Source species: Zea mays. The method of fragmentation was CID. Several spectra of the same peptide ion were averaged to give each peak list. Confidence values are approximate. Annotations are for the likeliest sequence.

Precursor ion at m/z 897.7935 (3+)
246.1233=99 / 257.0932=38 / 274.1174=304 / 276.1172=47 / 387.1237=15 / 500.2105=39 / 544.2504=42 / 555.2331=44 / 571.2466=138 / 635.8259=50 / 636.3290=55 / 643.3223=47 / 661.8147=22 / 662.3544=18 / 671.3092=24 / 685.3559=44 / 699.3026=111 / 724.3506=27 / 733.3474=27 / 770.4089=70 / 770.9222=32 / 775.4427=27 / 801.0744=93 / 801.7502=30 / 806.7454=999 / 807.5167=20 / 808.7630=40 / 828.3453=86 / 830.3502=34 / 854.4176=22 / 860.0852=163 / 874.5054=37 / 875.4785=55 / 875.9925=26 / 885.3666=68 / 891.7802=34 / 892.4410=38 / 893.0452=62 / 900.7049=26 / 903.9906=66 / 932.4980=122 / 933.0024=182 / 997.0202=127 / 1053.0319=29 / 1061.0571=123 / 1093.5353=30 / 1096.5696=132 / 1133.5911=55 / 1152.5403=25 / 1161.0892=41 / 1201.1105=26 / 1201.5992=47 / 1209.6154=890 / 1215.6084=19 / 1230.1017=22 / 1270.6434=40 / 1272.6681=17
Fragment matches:
662.3544 → y6
775.4427 → y7
874.5054 → y8
1133.5911 → y11
1270.6434 → y12
635.8259 → y12^2+
685.3559 → y13^2+
770.4089 → y15^2+
875.4785 → y17^2+
903.9906 → y18^2+
932.4980 → y19^2+
997.0202 → y20^2+
1061.0571 → y21^2+
1096.5696 → y22^2+
1161.0892 → y23^2+
1209.6154 → y24^2+
806.7454 → y24^3+
860.0852 → y25^3+
274.1174 → b2
500.2105 → b4
571.2466 → b5
699.3026 → b6
828.3453 → b7
885.3666 → b8
1201.1105 → y24-17^2+
246.1233 → a2
671.3092 → a6
891.7802 → parent-18^3+
387.1237 → C(cam)PE internal
555.2331 → PEAQE internal
636.3290 → y12^2+ iso1
770.9222 → y15^2+ iso1
875.9925 → y17^2+ iso1
933.0024 → y19^2+ iso1
1201.5992 → y24-17^2+ iso1
Call: IC(cam)PEAQEGGPIGLVHSGDVITIDVSK
Confidence: 0.99
Modifications: carbamidomethylation on C2; Elemental formula: C116H191N31O40S; Monoisotopic mass: 2690.3585 Da; Backbone bonds with an ion: 16 of 25; Order not shown by the fragments: P10-I11, G12-L13, S16-D18, T21-K26